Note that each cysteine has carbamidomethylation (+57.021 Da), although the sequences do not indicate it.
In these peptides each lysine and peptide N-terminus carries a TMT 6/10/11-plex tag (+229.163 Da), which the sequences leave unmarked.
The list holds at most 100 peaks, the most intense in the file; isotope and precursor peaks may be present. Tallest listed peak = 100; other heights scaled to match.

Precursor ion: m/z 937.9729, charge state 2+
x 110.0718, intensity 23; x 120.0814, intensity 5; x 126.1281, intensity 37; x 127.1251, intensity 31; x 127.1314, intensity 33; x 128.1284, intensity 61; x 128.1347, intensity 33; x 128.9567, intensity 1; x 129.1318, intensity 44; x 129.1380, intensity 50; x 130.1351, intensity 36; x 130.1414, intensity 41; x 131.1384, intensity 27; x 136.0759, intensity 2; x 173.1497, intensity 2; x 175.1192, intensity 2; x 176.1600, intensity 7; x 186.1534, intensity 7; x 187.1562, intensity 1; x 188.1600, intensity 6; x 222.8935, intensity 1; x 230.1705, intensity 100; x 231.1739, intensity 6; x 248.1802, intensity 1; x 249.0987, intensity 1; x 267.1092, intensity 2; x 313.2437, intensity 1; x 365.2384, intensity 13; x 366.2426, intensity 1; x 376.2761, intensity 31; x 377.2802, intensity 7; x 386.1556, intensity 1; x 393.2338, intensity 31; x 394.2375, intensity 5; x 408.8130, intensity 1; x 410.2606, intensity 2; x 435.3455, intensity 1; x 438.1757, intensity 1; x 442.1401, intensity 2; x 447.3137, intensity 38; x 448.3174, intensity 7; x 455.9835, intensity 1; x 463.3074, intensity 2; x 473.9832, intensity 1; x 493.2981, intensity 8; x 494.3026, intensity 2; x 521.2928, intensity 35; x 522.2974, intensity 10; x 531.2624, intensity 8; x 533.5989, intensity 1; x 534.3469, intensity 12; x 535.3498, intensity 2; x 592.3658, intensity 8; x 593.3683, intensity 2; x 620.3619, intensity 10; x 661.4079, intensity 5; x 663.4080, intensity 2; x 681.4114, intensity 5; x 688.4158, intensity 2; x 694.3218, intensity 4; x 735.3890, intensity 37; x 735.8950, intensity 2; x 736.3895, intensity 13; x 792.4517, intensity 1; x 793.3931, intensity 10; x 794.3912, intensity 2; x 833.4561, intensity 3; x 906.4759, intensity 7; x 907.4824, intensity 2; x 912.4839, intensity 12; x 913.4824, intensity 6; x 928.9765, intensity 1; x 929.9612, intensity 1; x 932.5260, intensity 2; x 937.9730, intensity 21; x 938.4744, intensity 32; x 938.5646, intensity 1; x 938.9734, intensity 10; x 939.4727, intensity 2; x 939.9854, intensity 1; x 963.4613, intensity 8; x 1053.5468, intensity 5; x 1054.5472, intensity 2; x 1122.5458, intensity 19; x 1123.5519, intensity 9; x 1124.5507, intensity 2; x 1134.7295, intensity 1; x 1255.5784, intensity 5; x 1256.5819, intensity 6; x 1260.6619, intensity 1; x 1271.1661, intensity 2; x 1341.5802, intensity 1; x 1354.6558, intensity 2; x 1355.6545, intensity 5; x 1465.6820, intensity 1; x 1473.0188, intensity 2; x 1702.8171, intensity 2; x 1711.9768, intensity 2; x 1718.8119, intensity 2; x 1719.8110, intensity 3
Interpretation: YQVDP(+15.99)DACFSAK
P(correct): 75%
Precursor neutral mass: 1873.931 Da
Fragment matches: 120.0814 is imm(F), 126.1281 is reporter ion, 127.1251 is reporter ion, 127.1314 is reporter ion, 128.1284 is reporter ion, 128.1347 is reporter ion, 129.1318 is reporter ion, 129.1380 is reporter ion, 130.1351 is reporter ion, 130.1414 is reporter ion, 131.1384 is reporter ion, 136.0759 is imm(Y), 230.1705 is whole tag, 231.1739 is whole tag isotope, 365.2384 is a1, 366.2426 is a1 isotope, 376.2761 is y1, 377.2802 is y1 isotope, 393.2338 is b1, 394.2375 is b1 isotope, 447.3137 is y2, 448.3174 is y2 isotope, 493.2981 is a2, 494.3026 is a2 isotope, 521.2928 is b2, 522.2974 is b2 isotope, 534.3469 is y3, 535.3498 is y3 isotope, 592.3658 is a3, 593.3683 is a3 isotope, 620.3619 is b3, 663.4080 is y4-H2O, 681.4114 is y4, 735.3890 is b4, 736.3895 is b4 isotope, 912.4839 is y6, 913.4824 is y6 isotope, 928.9765 is precursor-H2O++, 937.9730 is precursor++, 938.4744 is precursor++ isotope, 938.9734 is precursor++ 2nd isotope, 939.4727 is precursor++ 3rd isotope, 963.4613 is b6, 1122.5458 is y8-H2O, 1123.5519 is y8-H2O isotope, 1124.5507 is y8-H2O 2nd isotope, 1255.5784 is y9, 1256.5819 is y9 isotope, 1354.6558 is y10, 1465.6820 is y11-NH3

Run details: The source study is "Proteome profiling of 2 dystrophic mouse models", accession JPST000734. Species of origin: Mus musculus. Sample details: strain: C57BL/6 background; material: tibialis anterior muscle; health: mixed: healthy and Duchenne muscular dystrophy models; multiplexed genotypes: wild type, mdx, mdx52 (3 mice each); fraction: IEF fraction 27. Proteins were digested with trypsin. Measured on Q Exactive (HCD).